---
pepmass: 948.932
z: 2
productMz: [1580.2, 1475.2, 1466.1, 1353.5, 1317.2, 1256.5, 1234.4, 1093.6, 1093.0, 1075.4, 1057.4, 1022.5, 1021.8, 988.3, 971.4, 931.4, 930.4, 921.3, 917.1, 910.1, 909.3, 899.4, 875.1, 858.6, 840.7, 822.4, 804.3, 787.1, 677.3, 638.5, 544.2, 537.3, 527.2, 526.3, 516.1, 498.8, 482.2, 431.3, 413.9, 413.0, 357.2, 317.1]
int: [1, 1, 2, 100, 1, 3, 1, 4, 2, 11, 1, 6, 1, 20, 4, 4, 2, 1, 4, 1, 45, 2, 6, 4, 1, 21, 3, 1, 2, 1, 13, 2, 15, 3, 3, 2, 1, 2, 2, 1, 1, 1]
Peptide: C[+57.0215]GVNIPYAISPSTDC[+57.0215]SR - secure
Molecular formula: C78H125N23O28S2 | Bonds covered: 6 of 16 | Neutral mass: 1895.849 Da | Order taken from the database: C1-I5, P11-R17
Marked peaks: 1353.5 y(12)+; 909.3 y(8)+; 822.4 y(7)+; 988.3 b(9)+; 527.2 b(5)-NH3+; 544.2 b(5)+; 1075.4 b(10)+; 1022.5 y(9)+; 1093.6 y(10)+; 971.4 b(9)-NH3+; 526.3 b(5)-H2O+; 516.1 a(5)+; 1256.5 y(11)+

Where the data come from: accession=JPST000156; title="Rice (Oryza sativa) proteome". The origin of the sample is Oryza sativa. Sample conditions: material: undifferentiated cultured cells; extract: tryptic digest; fraction: SCX fraction 1. The digesting enzyme was trypsin. The mass spectrometer was LTQ Orbitrap. Fragments were measured at unit resolution, so match them within 0.5 m/z.